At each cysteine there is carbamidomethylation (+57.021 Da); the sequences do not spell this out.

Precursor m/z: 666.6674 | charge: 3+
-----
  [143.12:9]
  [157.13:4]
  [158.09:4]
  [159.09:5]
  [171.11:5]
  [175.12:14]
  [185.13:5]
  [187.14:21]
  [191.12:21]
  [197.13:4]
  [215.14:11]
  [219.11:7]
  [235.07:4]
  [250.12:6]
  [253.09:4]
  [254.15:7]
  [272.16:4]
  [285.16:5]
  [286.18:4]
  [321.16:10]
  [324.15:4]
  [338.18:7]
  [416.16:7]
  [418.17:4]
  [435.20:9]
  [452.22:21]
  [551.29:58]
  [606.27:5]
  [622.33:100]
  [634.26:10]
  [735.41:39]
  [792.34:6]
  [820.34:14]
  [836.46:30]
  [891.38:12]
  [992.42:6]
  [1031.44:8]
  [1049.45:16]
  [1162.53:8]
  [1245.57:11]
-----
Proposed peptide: AFYDHWATGLTLAVNYR (confidence 99%)
Chemical formula: C94H132N24O25
Calculated monoisotopic mass: 1996.9795 Da
Error: +0.4 ppm
Bonds covered: 13 of 16
Source protein: Outer membrane protein (VSAL_I1132, B6EJ86)
Taxon: Aliivibrio salmonicida
Observed mass: 1996.980 Da
Residues the ladder does not order: A1-F2, Y3-H5
Fragment matches:
| m/z | ion |
|---|---|
| 175.12 | y(1) |
| 338.18 | y(2) |
| 452.22 | y(3) |
| 551.29 | y(4) |
| 622.33 | y(5) |
| 735.41 | y(6) |
| 836.46 | y(7) |
| 219.11 | b(2) |
| 634.26 | b(5) |
| 820.34 | b(6) |
| 891.38 | b(7) |
| 992.42 | b(8) |
| 1049.45 | b(9) |
| 1162.53 | b(10) |
| 158.09 | y(1)-NH3 |
| 321.16 | y(2)-NH3 |
| 435.20 | y(3)-NH3 |
| 1031.44 | b(9)-H2O |
| 1245.57 | b(11)-H2O |
| 191.12 | a(2) |
| 606.27 | a(5) |
| 792.34 | a(6) |
| 143.12 | internal-GL-CO |
| 157.13 | internal-LA-CO |
| 171.11 | internal-GL |
| 185.13 | internal-LA |
| 187.14 | internal-LT-CO |
| 197.13 | internal-LT-H2O |
| 215.14 | internal-LT |
| 253.09 | internal-DH |
| 254.15 | internal-TGL-H2O |
| 272.16 | internal-TGL |
| 285.16 | internal-AVN |
| 286.18 | internal-TLA |
| 324.15 | internal-HW |
| 416.16 | internal-YDH |
| 159.09 | immonium W |

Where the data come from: The sample was taken from Aliivibrio salmonicida LFI1238. Recorded for this sample: strain: LFI1238; medium: minimal medium with 1% beta-chitin as sole carbon source; time: mid-exponential phase. Digestion: trypsin. The instrument in this experiment was Q Exactive; ions were fragmented by HCD.